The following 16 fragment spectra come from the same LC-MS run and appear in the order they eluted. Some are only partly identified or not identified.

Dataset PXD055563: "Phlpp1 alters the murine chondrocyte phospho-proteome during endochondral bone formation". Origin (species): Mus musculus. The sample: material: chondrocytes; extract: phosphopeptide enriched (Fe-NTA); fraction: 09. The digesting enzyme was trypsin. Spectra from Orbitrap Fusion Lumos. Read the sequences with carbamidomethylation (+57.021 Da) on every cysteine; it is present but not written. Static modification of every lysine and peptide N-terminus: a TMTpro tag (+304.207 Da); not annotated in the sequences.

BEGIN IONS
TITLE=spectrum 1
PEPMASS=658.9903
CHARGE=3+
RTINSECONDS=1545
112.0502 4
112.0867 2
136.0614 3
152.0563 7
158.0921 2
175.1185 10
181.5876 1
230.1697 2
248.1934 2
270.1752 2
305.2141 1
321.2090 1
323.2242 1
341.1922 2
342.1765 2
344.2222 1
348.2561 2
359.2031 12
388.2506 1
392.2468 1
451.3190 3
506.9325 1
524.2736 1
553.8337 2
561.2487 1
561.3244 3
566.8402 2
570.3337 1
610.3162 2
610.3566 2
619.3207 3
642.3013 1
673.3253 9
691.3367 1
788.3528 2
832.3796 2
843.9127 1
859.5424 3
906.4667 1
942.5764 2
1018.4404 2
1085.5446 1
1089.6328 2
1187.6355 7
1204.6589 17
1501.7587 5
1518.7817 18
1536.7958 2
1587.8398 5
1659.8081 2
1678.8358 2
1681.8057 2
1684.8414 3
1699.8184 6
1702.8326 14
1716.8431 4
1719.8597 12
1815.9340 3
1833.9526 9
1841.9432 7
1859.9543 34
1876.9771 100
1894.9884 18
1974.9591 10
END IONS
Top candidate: RRLETEDTSGS[Phospho]PSR
Confidence: favoured
Alternative assignments: RRLETEDTS[Phospho]GSPSR (outside chance)
Fragment annotation under the best match: 175.1185 y1 | 359.2031 y3 | 859.5424 b4 | 1089.6328 b6 | 1204.6589 b7 | 158.0921 y1-17 | 341.1922 y3-18 | 342.1765 y3-17 | 673.3253 y7-98 | 788.3528 y8-98 | 1018.4404 y10-98 | 942.5764 b5-18 | 1187.6355 b7-17 | 1518.7817 b11-98 | 1974.9591 p | 112.0867 immonium R-17 | 305.2141 whole tag

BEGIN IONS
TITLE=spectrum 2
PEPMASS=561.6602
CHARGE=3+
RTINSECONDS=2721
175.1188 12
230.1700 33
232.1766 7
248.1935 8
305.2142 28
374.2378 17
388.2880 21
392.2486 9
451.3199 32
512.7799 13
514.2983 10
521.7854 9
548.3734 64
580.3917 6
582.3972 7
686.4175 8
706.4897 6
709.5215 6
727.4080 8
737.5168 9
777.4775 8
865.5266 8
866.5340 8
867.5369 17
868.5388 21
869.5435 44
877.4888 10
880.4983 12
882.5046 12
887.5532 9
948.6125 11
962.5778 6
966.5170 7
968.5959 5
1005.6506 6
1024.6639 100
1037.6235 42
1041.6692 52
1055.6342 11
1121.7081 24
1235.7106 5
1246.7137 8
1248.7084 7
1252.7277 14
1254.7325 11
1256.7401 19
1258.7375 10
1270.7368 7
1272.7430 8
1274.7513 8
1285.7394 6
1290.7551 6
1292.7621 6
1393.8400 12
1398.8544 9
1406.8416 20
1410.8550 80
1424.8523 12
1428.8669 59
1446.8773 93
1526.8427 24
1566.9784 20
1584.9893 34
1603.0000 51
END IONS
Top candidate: KSGSS[Phospho]PK
Confidence: probable
Alternative assignments: none
Fragment annotation: 451.3199 y1 | 548.3734 y2 | 737.5168 b1 | 968.5959 b4 | 1037.6235 b5-98 | 709.5215 a1 | 305.2142 whole tag

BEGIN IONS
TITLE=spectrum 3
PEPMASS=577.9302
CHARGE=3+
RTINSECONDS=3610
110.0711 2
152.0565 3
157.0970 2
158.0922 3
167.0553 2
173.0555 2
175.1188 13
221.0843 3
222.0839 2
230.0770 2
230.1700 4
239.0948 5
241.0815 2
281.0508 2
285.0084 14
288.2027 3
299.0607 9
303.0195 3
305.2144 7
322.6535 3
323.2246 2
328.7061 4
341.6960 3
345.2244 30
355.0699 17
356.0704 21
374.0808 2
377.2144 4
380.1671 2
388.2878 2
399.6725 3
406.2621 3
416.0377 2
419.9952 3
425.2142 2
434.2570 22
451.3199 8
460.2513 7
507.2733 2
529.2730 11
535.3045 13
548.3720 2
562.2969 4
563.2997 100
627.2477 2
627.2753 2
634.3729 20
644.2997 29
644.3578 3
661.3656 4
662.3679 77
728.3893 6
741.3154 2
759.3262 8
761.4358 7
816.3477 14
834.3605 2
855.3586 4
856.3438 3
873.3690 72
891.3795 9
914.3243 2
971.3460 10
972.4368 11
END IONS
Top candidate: EEVVGGDDS[Phospho]DGLR
Confidence: secure
Alternative assignments: none
Fragment annotation: 175.1188 y1 | 288.2027 y2 | 345.2244 y3 | 460.2513 y4 | 627.2477 y5 | 914.3243 y8 | 971.3460 y9 | 434.2570 b1 | 563.2997 b2 | 662.3679 b3 | 761.4358 b4 | 158.0922 y1-17 | 529.2730 y5-98 | 644.2997 y6-98 | 322.6535 y6-98^2+ | 759.3262 y7-98 | 380.1671 y7-98^2+ | 816.3477 y8-98 | 873.3690 y9-98 | 972.4368 y10-98 | 644.3578 b3-18 | 406.2621 a1 | 535.3045 a2 | 634.3729 a3 | 157.0970 VG internal | 173.0555 GD internal | 230.0770 GGD internal | 305.2144 whole tag

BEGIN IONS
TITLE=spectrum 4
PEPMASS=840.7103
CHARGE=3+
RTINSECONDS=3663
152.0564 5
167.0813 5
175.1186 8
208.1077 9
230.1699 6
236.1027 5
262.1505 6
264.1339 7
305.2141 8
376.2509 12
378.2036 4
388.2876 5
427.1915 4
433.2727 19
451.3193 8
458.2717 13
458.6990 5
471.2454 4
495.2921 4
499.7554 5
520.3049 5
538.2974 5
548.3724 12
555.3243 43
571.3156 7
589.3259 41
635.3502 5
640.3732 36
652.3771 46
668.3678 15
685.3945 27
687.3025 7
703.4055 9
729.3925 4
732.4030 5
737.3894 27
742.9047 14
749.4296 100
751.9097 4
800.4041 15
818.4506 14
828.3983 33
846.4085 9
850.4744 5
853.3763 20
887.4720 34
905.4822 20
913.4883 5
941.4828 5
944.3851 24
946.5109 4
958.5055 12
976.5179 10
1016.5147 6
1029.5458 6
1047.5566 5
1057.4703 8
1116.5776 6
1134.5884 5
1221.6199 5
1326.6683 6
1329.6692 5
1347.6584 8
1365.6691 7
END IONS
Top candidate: AGSS[Phospho]PCLGSSSAASS[Phospho]PPPPVSR
Confidence: probable
Alternative assignments: none
Fragment annotation: 175.1186 y1 | 262.1505 y2 | 458.2717 y4 | 555.3243 y5 | 652.3771 y6 | 749.4296 y7 | 376.2509 b1 | 433.2727 b2 | 520.3049 b3 | 687.3025 b4 | 944.3851 b6 | 1057.4703 b7 | 538.2974 y5-17 | 635.3502 y6-17 | 732.4030 y7-17 | 818.4506 y8-98 | 905.4822 y9-98 | 976.5179 y10-98 | 1047.5566 y11-98 | 1134.5884 y12-98 | 1221.6199 y13-98 | 1365.6691 y15-98 | 589.3259 b4-98 | 846.4085 b6-98 | 1016.5147 b8-98 | 305.2141 whole tag

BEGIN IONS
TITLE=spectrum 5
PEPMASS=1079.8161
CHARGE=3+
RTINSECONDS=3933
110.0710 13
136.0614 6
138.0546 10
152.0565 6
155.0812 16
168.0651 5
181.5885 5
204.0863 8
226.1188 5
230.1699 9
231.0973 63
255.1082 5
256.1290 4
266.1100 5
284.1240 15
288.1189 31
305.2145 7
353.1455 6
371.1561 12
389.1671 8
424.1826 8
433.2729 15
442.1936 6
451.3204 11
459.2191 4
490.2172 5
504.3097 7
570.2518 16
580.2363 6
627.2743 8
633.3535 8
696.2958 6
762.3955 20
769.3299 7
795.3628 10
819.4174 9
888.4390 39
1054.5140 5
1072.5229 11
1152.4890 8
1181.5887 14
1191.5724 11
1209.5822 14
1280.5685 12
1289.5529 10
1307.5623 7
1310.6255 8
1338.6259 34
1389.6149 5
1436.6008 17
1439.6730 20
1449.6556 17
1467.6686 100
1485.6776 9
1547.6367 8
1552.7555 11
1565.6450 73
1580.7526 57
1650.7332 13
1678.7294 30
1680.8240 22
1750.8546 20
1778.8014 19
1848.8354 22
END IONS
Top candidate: QAEEGS[Phospho]PSHEEIVAPGESAQGSVSTTGPD
Confidence: secure
Alternative assignments: none
Fragment annotation: 231.0973 y2 | 288.1189 y3 | 389.1671 y4 | 490.2172 y5 | 1389.6149 y15 | 433.2729 b1 | 504.3097 b2 | 633.3535 b3 | 762.3955 b4 | 819.4174 b5 | 1307.5623 b9 | 1436.6008 b10 | 1565.6450 b11 | 1678.7294 b12 | 1848.8354 b14 | 371.1561 y4-18 | 888.4390 b6-98 | 1072.5229 b8-98 | 1152.4890 b8-18 | 1209.5822 b9-98 | 1289.5529 b9-18 | 1338.6259 b10-98 | 1467.6686 b11-98 | 1547.6367 b11-18 | 1580.7526 b12-98 | 1750.8546 b14-98 | 1650.7332 a12 | 155.0812 PG internal | 226.1188 APG internal | 256.1290 TGP internal | 284.1240 PGE internal | 442.1936 PGESA internal | 570.2518 PGESAQ internal | 580.2363 PSHEE internal | 110.0710 immonium H | 305.2145 whole tag

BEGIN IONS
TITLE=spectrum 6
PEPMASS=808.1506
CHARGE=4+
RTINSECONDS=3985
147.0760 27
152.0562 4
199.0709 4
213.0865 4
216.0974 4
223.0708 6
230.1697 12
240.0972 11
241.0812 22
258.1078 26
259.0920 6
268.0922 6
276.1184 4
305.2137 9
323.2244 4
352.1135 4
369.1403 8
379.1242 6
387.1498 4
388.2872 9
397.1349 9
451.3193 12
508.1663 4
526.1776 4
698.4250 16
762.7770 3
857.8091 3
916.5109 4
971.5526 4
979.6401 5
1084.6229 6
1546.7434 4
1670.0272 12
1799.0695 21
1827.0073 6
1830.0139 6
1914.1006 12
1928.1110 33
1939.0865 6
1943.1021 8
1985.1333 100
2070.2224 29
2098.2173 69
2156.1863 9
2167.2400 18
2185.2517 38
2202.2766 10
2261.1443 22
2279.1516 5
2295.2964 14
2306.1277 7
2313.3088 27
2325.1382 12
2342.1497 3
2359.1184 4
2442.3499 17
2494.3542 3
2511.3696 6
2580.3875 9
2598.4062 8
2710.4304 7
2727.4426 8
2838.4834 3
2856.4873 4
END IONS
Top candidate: KLEKEEEEGISQES[Phospho]SEEEQ
Confidence: uncertain
Alternative assignments: KLEKEEEEGIS[Phospho]QESSEEEQ (uncertain); KLEKEEEEGISQESS[Phospho]EEEQ (outside chance)
Fragment annotation under the best match: 147.0760 y1 | 276.1184 y2 | 979.6401 b3 | 1670.0272 b6 | 1799.0695 b7 | 1928.1110 b8 | 1985.1333 b9 | 2098.2173 b10 | 2185.2517 b11 | 2313.3088 b12 | 2442.3499 b13 | 258.1078 y2-18 | 259.0920 y2-17 | 387.1498 y3-18 | 2167.2400 b11-18 | 1084.6229 b11-17^2+ | 2295.2964 b12-18 | 2511.3696 b14-98 | 2598.4062 b15-98 | 2727.4426 b16-98 | 2856.4873 b17-98 | 2070.2224 a10 | 216.0974 SQ internal | 305.2137 whole tag

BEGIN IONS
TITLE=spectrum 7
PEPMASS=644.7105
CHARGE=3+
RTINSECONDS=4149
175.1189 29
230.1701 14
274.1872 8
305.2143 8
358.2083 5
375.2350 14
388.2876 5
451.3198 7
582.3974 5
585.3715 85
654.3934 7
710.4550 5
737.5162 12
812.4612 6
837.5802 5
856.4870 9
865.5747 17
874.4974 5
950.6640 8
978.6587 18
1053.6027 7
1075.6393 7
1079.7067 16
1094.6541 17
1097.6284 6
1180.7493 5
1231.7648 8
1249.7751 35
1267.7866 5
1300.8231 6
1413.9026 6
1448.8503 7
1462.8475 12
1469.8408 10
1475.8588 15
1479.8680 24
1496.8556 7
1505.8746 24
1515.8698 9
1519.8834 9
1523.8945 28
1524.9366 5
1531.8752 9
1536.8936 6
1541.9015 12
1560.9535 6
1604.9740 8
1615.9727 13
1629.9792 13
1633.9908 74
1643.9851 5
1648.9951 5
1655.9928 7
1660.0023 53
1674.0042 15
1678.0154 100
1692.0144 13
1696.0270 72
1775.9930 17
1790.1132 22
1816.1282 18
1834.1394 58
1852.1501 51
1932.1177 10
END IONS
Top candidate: KQITTS[Phospho]PITVR
Confidence: secure
Alternative assignments: none
Fragment annotation: 175.1189 y1 | 274.1872 y2 | 375.2350 y3 | 585.3715 y5 | 737.5162 b1 | 865.5747 b2 | 978.6587 b3 | 1079.7067 b4 | 1180.7493 b5 | 358.2083 y3-17 | 654.3934 y6-98 | 856.4870 y8-98 | 1097.6284 y10-98 | 1249.7751 b6-98 | 1560.9535 b9-98 | 837.5802 a2 | 950.6640 a3 | 1932.1177 p | 305.2143 whole tag

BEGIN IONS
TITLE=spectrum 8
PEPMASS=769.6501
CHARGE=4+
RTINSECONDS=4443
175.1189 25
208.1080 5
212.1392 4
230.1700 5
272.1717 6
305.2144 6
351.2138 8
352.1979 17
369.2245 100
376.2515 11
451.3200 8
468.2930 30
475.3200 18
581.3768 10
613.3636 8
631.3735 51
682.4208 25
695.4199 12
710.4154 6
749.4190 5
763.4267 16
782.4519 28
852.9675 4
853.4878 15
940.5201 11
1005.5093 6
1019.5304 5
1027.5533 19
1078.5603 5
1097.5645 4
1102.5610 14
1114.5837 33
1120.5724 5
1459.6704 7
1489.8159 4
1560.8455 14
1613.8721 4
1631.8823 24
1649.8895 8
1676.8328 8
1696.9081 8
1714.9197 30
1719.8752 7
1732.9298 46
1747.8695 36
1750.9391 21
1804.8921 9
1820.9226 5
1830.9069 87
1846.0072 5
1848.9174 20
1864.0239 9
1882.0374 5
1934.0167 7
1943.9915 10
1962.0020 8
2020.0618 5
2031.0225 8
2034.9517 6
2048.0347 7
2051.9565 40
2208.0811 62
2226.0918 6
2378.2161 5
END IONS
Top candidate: AVSS[Phospho]PPTSPRPGSAATISSSASNIVPPR
Confidence: favoured
Alternative assignments: AVS[Phospho]SPPTSPRPGSAATISSSASNIVPPR (outside chance)
Fragment annotation under the best match: 175.1189 y1 | 272.1717 y2 | 369.2245 y3 | 468.2930 y4 | 581.3768 y5 | 695.4199 y6 | 782.4519 y7 | 853.4878 y8 | 940.5201 y9 | 1027.5533 y10 | 1114.5837 y11 | 376.2515 b1 | 475.3200 b2 | 1676.8328 b14 | 1747.8695 b15 | 1848.9174 b16 | 1962.0020 b17 | 351.2138 y3-18 | 352.1979 y3-17 | 1097.5645 y11-17 | 631.3735 b4-98 | 1649.8895 b15-98 | 1750.9391 b16-98 | 1830.9069 b16-18 | 1864.0239 b17-98 | 1943.9915 b17-18 | 2031.0225 b18-18 | 1719.8752 a15 | 1820.9226 a16 | 1934.0167 a17 | 305.2144 whole tag

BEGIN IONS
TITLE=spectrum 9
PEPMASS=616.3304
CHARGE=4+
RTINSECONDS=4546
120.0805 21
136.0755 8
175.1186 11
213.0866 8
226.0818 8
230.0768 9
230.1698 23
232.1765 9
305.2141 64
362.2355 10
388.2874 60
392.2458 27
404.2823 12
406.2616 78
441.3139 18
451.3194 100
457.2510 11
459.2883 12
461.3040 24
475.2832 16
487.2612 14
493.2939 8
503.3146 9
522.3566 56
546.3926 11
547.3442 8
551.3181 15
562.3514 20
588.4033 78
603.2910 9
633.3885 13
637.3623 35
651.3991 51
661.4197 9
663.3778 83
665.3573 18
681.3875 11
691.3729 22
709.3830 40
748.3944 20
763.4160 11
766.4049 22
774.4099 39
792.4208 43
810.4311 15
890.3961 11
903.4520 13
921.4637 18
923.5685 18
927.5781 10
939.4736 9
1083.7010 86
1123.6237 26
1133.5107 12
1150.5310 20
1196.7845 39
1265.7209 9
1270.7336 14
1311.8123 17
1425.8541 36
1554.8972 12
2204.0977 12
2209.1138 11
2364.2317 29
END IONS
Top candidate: STS[Phospho]FTENDLKEAK
Confidence: probable
Alternative assignments: none
Fragment annotation: 451.3194 y1 | 522.3566 y2 | 651.3991 y3 | 1083.7010 y4 | 1196.7845 y5 | 1311.8123 y6 | 1425.8541 y7 | 1554.8972 y8 | 392.2458 b1 | 493.2939 b2 | 633.3885 y3-18 | 475.2832 b2-18 | 709.3830 b4-98 | 810.4311 b5-98 | 890.3961 b5-18 | 939.4736 b6-98 | 661.4197 DLK internal | 120.0805 immonium F | 305.2141 whole tag

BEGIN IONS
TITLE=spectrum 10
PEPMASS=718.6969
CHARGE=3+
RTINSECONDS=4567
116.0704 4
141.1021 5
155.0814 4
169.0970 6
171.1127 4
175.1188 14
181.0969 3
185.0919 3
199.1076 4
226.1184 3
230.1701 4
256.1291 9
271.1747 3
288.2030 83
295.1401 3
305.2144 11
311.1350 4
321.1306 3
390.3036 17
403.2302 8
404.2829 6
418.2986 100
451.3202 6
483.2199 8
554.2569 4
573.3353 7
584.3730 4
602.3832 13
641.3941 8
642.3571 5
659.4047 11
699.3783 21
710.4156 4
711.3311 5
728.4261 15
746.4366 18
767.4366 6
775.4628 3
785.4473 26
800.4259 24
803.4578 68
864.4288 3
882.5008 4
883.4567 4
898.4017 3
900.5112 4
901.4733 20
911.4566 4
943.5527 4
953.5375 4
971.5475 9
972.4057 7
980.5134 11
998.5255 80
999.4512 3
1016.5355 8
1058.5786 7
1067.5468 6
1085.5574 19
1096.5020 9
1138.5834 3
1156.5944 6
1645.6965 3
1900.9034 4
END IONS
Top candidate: LPSGSGPASPTTGS[Phospho]AVDIR
Confidence: secure
Alternative assignments: none
Fragment annotation: 175.1188 y1 | 288.2030 y2 | 403.2302 y3 | 573.3353 y5 | 898.4017 y8 | 999.4512 y9 | 1096.5020 y10 | 418.2986 b1 | 602.3832 b3 | 659.4047 b4 | 746.4366 b5 | 803.4578 b6 | 900.5112 b7 | 971.5475 b8 | 1058.5786 b9 | 271.1747 y2-17 | 642.3571 y6-98 | 699.3783 y7-98 | 800.4259 y8-98 | 901.4733 y9-98 | 998.5255 y10-98 | 1085.5574 y11-98 | 1156.5944 y12-98 | 584.3730 b3-18 | 641.3941 b4-18 | 728.4261 b5-18 | 785.4473 b6-18 | 882.5008 b7-18 | 953.5375 b8-18 | 390.3036 a1 | 775.4628 a6 | 943.5527 a8 | 141.1021 PA-28 internal | 155.0814 GP internal | 169.0970 PA internal | 171.1127 AV internal | 181.0969 PT-18 internal | 185.0919 PS internal | 199.1076 PT internal | 226.1184 GPA internal | 256.1291 PAS internal | 483.2199 PSGSGP internal | 305.2144 whole tag

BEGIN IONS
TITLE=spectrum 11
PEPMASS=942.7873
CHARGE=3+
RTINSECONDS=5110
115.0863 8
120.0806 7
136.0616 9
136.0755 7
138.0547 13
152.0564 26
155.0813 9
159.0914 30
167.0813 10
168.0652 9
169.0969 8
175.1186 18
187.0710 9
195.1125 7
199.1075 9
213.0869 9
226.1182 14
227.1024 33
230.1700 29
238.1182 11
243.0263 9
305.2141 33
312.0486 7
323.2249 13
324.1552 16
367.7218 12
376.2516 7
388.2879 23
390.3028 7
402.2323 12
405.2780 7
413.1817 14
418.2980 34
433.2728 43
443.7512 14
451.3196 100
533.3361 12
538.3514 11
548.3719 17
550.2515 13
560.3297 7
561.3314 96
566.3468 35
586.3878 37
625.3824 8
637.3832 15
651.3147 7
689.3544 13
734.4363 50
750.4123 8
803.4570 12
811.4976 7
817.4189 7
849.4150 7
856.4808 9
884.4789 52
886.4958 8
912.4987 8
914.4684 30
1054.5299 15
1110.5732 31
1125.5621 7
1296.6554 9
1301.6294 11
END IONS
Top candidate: QQPPEPEWIGDGEGTS[Phospho]PADK
Confidence: secure
Alternative assignments: none
Fragment annotation: 451.3196 y1 | 566.3468 y2 | 637.3832 y3 | 734.4363 y4 | 367.7218 y4^2+ | 433.2728 b1 | 561.3314 b2 | 884.4789 b5 | 1110.5732 b7 | 1296.6554 b8 | 803.4570 y5-98 | 402.2323 y5-98^2+ | 405.2780 a1 | 533.3361 a2 | 856.4808 a5 | 169.0969 PA internal | 187.0710 GE internal | 195.1125 PP internal | 199.1075 PE-28 internal | 226.1182 QP internal | 227.1024 PE internal | 324.1552 PPE internal | 413.1817 PEW internal | 550.2515 PPEPE internal | 159.0914 immonium W | 305.2141 whole tag

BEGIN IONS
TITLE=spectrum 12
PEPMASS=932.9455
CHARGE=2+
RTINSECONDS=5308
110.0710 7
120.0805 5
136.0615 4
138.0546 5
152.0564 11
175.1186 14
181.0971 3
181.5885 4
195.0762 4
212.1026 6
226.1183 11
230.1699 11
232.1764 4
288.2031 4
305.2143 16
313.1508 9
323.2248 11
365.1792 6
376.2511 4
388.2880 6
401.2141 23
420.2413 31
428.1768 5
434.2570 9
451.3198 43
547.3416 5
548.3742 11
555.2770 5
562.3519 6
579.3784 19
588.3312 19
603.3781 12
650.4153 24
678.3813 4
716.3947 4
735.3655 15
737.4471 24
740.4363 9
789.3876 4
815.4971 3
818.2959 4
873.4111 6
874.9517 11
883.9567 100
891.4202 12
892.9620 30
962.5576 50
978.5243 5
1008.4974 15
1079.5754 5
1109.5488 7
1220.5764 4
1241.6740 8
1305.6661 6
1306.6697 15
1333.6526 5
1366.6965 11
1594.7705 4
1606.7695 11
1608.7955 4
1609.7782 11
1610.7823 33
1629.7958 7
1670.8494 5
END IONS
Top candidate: EIMNSVTFGT[Phospho]PER
Confidence: secure
Alternative assignments: none
Fragment annotation: 175.1186 y1 | 401.2141 y3 | 434.2570 b1 | 547.3416 b2 | 678.3813 b3 | 978.5243 b6 | 1079.5754 b7 | 789.3876 y7-98 | 1220.5764 y11-98 | 1333.6526 y12-98 | 1366.6965 b10-98 | 883.9567 p-98^2+ | 120.0805 immonium F | 305.2143 whole tag

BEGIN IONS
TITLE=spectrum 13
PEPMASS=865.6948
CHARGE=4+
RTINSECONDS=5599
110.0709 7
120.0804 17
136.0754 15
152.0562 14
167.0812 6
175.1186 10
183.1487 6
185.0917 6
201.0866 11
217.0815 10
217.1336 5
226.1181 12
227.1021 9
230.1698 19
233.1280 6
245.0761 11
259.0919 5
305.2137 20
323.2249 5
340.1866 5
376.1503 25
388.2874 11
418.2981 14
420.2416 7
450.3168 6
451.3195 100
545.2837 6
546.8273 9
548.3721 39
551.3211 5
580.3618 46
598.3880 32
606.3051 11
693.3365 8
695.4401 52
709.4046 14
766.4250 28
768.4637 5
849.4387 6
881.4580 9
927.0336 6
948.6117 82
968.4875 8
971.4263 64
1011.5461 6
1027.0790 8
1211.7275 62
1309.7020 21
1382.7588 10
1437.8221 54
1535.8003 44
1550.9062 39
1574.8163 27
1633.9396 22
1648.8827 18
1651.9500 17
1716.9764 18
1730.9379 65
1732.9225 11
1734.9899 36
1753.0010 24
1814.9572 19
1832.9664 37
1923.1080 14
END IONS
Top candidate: LYKS[Phospho]EPELTTVAEVDESNGEEK
Confidence: secure
Alternative assignments: none
Fragment annotation: 451.3195 y1 | 580.3618 y2 | 709.4046 y3 | 766.4250 y4 | 418.2981 b1 | 1309.7020 b5 | 1535.8003 b7 | 1648.8827 b8 | 1211.7275 b5-98 | 1437.8221 b7-98 | 1550.9062 b8-98 | 1651.9500 b9-98 | 1753.0010 b10-98 | 1832.9664 b10-18 | 1923.1080 b12-98 | 201.0866 AE internal | 217.0815 ES internal | 227.1021 EP internal | 245.0761 DE internal | 259.0919 EE internal | 340.1866 PEL internal | 136.0754 immonium Y | 305.2137 whole tag

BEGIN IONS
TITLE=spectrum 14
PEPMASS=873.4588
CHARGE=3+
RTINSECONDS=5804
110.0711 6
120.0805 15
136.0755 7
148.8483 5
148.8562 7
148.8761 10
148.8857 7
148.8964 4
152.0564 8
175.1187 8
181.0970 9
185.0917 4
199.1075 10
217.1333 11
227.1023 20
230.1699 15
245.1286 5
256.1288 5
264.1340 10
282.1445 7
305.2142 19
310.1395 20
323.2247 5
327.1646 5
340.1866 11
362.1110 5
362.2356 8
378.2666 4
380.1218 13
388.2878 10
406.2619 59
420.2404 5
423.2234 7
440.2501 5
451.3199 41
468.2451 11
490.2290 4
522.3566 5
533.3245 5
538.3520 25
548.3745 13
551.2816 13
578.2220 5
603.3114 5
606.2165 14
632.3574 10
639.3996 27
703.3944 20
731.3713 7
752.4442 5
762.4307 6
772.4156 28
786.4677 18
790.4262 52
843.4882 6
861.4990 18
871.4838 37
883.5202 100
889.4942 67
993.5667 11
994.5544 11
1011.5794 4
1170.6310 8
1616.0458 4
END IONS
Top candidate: TPEASVPTT[Phospho]PELQPFTSK
Confidence: favoured
Alternative assignments: TPEASVPT[Phospho]TPELQPFTSK (outside chance)
Fragment annotation under the best match: 451.3199 y1 | 538.3520 y2 | 639.3996 y3 | 786.4677 y4 | 883.5202 y5 | 1011.5794 y6 | 406.2619 b1 | 632.3574 b3 | 703.3944 b4 | 790.4262 b5 | 889.4942 b6 | 993.5667 y6-18 | 994.5544 y6-17 | 772.4156 b5-18 | 871.4838 b6-18 | 1170.6310 b9-98 | 378.2666 a1 | 762.4307 a5 | 861.4990 a6 | 181.0970 PT-18 internal | 199.1075 PT internal | 217.1333 PF-28 internal | 227.1023 PE internal | 245.1286 PF internal | 340.1866 PEL internal | 362.1110 PTT[Phospho]-18 internal | 380.1218 PTT[Phospho] internal | 468.2451 PELQ internal | 606.2165 PTT[Phospho]PE internal | 120.0805 immonium F | 305.2142 whole tag

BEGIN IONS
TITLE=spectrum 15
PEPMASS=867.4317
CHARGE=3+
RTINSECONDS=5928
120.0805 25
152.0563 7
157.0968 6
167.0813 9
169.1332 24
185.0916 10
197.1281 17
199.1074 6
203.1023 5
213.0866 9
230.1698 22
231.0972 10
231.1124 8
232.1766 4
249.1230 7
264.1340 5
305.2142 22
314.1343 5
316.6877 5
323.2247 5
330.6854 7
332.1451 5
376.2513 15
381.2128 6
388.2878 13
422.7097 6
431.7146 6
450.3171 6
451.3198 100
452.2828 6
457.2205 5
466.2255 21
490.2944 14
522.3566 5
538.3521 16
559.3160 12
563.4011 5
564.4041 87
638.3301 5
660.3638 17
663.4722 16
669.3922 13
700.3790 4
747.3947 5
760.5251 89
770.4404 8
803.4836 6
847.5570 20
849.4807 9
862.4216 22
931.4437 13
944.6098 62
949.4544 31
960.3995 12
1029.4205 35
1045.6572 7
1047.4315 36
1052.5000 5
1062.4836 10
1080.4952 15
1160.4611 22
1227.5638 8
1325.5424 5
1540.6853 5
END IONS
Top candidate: ANS[Phospho]TSDSMFTETPSPVLK
Confidence: favoured
Alternative assignments: ANST[Phospho]SDSMFTETPSPVLK (outside chance)
Fragment annotation under the best match: 451.3198 y1 | 564.4041 y2 | 663.4722 y3 | 760.5251 y4 | 847.5570 y5 | 944.6098 y6 | 1045.6572 y7 | 376.2513 b1 | 490.2944 b2 | 960.3995 b6 | 1047.4315 b7 | 1325.5424 b9 | 559.3160 b3-98 | 660.3638 b4-98 | 747.3947 b5-98 | 862.4216 b6-98 | 949.4544 b7-98 | 1029.4205 b7-18 | 1080.4952 b8-98 | 1160.4611 b8-18 | 1227.5638 b9-98 | 157.0968 PS-28 internal | 167.0813 PS-18 internal | 169.1332 PV-28 internal | 185.0916 PS internal | 197.1281 PV internal | 199.1074 TP internal | 203.1023 TE-28 internal | 213.0866 TE-18 internal | 231.0972 TE internal | 231.1124 FT-18 internal | 249.1230 FT internal | 314.1343 TET-18 internal | 332.1451 TET internal | 381.2128 PSPV internal | 120.0805 immonium F | 305.2142 whole tag

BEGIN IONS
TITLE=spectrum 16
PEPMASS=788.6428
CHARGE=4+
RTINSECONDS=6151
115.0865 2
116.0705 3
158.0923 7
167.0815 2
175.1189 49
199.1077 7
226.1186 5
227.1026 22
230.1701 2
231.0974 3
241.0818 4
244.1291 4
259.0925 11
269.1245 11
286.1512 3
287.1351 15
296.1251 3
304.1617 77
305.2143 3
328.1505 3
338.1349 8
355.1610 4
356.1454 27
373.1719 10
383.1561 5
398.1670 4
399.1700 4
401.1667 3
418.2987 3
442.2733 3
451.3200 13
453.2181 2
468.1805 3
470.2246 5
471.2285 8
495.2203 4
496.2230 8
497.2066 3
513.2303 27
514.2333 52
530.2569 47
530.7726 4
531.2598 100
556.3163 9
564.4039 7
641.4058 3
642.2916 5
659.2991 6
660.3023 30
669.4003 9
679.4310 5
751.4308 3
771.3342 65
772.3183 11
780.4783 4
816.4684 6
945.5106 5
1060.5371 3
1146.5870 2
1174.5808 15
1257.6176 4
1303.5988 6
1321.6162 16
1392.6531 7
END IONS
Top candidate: HNLFEDNM[Oxidation]ALPSESVS[Phospho]SLTDLK
Confidence: outside chance
Alternative assignments: HNLFEDNM[Oxidation]ALPSES[Phospho]VSSLTDLK (outside chance); HNLFEDNM[Oxidation]ALPSESVSS[Phospho]LTDLK (outside chance); HNLFEDNM[Oxidation]ALPS[Phospho]ESVSSLTDLK (outside chance)
Fragment annotation under the best match: 451.3200 y1 | 564.4039 y2 | 679.4310 y3 | 780.4783 y4 | 442.2733 b1 | 556.3163 b2 | 669.4003 b3 | 816.4684 b4 | 945.5106 b5 | 1060.5371 b6 | 530.7726 b6^2+ | 1174.5808 b7 | 1321.6162 b8 | 1392.6531 b9 | 1257.6176 b8-64 | 1303.5988 b8-18 | 641.4058 a3 | 1146.5870 a7 | 305.2143 whole tag